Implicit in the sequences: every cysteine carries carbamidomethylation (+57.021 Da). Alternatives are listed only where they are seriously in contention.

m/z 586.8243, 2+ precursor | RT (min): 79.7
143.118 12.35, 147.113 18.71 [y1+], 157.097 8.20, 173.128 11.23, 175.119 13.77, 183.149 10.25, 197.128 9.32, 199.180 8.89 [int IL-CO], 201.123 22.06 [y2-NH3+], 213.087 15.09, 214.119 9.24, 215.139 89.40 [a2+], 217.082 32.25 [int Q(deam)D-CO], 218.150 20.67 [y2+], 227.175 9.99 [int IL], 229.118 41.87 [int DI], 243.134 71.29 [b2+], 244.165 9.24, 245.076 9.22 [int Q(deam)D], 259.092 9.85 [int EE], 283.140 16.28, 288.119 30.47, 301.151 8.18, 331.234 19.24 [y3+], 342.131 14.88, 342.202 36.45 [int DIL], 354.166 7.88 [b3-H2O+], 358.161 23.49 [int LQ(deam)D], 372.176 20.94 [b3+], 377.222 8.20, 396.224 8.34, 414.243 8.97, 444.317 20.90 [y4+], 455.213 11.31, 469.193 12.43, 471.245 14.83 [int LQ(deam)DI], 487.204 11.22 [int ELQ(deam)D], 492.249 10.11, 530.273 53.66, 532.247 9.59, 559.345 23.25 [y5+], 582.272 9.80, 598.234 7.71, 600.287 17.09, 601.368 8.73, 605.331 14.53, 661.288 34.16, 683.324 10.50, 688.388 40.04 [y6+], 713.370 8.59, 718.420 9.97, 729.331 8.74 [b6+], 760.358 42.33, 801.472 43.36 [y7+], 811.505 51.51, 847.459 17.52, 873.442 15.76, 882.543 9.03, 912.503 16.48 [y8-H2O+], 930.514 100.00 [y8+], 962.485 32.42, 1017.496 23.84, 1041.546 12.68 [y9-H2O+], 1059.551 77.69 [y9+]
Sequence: LEELQ(deam)DILAK
Confidence in the match: high, 99%
Modified residues: deamidation on Q5
Formula: C52H89N11O19
Theoretical neutral mass: 1171.6336 Da
Error: +0.4 ppm
Explained intensity: 57%
Species: Homo sapiens
Precursor neutral mass: 1171.634 Da
Stretches of unproven order: none

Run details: Sample species: Homo sapiens. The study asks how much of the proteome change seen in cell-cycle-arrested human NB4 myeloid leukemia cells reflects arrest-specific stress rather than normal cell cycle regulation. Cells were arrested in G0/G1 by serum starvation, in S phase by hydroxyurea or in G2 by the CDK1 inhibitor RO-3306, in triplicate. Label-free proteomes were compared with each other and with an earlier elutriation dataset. Conditions of this sample: strain: NB4; material: cells; medium: RPMI-1640; method: label-free nanoLC-MS/MS, Q Exactive, Top10 HCD. The protease used was trypsin. These are HCD spectra.